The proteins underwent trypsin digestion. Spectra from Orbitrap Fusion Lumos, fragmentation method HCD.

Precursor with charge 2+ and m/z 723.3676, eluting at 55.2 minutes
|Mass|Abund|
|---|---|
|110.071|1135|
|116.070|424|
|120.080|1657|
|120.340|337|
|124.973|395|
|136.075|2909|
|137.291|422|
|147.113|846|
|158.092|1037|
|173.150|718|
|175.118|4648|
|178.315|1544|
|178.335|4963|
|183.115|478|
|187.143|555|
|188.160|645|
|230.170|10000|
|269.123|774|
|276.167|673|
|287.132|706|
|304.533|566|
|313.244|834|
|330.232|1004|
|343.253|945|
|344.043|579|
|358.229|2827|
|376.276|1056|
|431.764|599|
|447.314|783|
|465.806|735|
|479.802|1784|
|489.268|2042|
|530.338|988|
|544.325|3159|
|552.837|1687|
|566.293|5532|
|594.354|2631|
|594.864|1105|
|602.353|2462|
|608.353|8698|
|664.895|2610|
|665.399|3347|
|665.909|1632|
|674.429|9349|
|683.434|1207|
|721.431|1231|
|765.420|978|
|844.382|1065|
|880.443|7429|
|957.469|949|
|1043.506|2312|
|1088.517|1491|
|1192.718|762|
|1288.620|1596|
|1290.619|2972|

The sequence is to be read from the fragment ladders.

With m/z 723.3676 and charge 2+, the precursor has a neutral mass of 1444.721 Da.

From the C-terminus, the y series, with water plus one proton (19.018) as its origin:
y1 175.118: +156.100 = R
y? 566.293: +391.175 = residues not identified by this step
y? 844.382: +278.089 = possibly D + Y, or F + M, or M + M(+15.99)
y? 957.469: +113.087 = L/I
y? 1088.517: +131.048 = M
Spacing between the final y ion and MH+: 357.21 = Q with the terminal +229.16

b ions: N-terminus first, starting mass one proton (1.007):
b1 358.229: +357.222 = Q with the terminal +229.16
b2 489.268: +131.039 = M
b3 602.353: +113.085 = L/I
b4 765.420: +163.067 = Y
b5 880.443: +115.023 = D
b6 1043.506: +163.063 = Y
Final b -> MH+ less water: 384.21 = residues not identified by this step

Between the cleavages of b 1043.506 and y 175.118, by the precursor mass: 228.11 = possibly D + L/I, or E + V, or M + P

So far the sequence reads [TMT6plex]-QMLYDY[228.11]R, with masses in place of the unread parts. Each L may be isoleucine.

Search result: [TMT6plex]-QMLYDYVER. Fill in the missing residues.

VE accounts for the 228.11 gap (calc. 228.111).
Calculated mass 1444.722 Da; observed 1444.721 Da.

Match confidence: 99%
Explained peaks: 136.08: imm(Y) | 158.09: y1-17 | 175.12: y1 | 230.17: intact tag | 287.13: y2-17 | 330.23: a1 | 358.23: b1 | 489.27: b2 | 566.29: y4 | 602.35: b3 | 765.42: b4 | 844.38: y6 | 880.44: b5 | 957.47: y7 | 1043.51: b6 | 1088.52: y8